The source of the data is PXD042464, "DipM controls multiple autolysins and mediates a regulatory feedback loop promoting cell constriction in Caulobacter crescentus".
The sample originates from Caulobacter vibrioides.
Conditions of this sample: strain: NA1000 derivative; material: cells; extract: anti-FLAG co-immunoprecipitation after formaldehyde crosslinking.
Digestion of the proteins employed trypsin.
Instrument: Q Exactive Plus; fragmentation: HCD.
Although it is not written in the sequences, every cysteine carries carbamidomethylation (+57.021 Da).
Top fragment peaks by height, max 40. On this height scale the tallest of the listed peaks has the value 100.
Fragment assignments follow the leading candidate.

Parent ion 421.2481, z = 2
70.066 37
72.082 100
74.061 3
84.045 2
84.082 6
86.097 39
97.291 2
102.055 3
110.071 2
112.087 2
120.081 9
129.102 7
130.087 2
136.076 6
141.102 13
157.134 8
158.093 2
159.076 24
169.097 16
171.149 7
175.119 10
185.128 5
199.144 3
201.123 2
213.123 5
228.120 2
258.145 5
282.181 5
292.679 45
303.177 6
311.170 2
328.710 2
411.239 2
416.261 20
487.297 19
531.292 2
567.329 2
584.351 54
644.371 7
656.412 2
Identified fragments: 70.07 imm. P | 72.08 imm. V | 74.06 a1 | 86.10 imm. L/I | 112.09 imm. R-NH3 | 141.10 int(PA-CO) | 157.13 int(AL-CO) | 158.09 y1-NH3 | 159.08 b2 | 169.10 int(PA) | 175.12 y1 | 185.13 int(AL) | 258.15 b3 | 282.18 int(PAL) | 292.68 y6++ | 303.18 y3 | 416.26 y4 | 487.30 y5 | 567.33 y6-NH3 | 584.35 y6
Best hit: TGVPALAGR
Confidence: high
Modified residues: none | Monoisotopic mass: 840.4818 Da | Error: -0.1 ppm | Share of listed intensity explained: 85% | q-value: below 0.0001 | Protein's organism: Caulobacter vibrioides